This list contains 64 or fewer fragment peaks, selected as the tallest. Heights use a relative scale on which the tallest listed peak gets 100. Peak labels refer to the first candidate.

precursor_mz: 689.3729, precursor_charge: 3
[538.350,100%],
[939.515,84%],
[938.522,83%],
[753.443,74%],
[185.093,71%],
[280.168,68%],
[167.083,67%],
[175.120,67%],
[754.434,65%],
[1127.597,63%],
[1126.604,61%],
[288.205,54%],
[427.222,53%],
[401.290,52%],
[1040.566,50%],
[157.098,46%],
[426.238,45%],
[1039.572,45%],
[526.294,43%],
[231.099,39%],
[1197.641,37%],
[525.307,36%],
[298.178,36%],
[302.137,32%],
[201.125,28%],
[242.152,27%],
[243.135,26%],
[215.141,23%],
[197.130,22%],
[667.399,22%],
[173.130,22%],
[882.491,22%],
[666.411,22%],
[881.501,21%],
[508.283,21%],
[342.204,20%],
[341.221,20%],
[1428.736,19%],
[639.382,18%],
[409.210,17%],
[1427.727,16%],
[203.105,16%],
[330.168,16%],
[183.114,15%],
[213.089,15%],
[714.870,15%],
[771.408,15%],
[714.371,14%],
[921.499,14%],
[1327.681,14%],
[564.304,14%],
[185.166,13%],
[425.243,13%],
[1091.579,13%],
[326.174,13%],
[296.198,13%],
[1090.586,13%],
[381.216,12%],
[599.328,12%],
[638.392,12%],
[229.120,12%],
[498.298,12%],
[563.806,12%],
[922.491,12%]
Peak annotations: 175.120 y1; 288.205 y2; 401.290 y3; 538.350 y4; 666.411 y5; 753.443 y6; 881.501 y7; 938.522 y8; 1039.572 y9; 1126.604 y10; 563.806 y10++; 1197.641 y11; 599.328 y11++; 1427.727 y13; 714.371 y13++; 185.093 b2; 298.178 b3; 427.222 b4; 526.294 b5; 639.382 b6; 921.499 y8-NH3; 167.083 b2-H2O; 280.168 b3-H2O; 409.210 b4-H2O; 508.283 b5-H2O; 922.491 b9-H2O; 157.098 a2; 498.298 a5; 173.130 int SL-CO; 183.114 int SL-H2O; 197.130 int IT-H2O; 201.125 int SL; 203.105 int TE-CO; 213.089 int TE-H2O; 215.141 int IT; 229.120 int Q(+0.98)V; 231.099 int TE; 243.135 int LQ(+0.98); 302.137 int TEA; 330.168 int SLQ(+0.98); 342.204 int LQ(+0.98)V; 564.304 y10++ M+1; 714.870 y13++ M+1; 1428.736 y13 M+1
Candidate: PSLQ(+0.98)VITEASTGQSQHLIR (60%) / PSLQVITEASTGQSQHLIR at M+1 (40%)
The extra dalton could be deamidation or an isotope peak.
Source protein: Follistatin-related protein 4 (FSTL4, Q6MZW2); Protein positions: 569-587; Species: Homo sapiens; Measured neutral mass: 2065.097 Da

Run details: Biological source: Homo sapiens. Cleavage enzyme: trypsin. Ion dissociation was performed by HCD.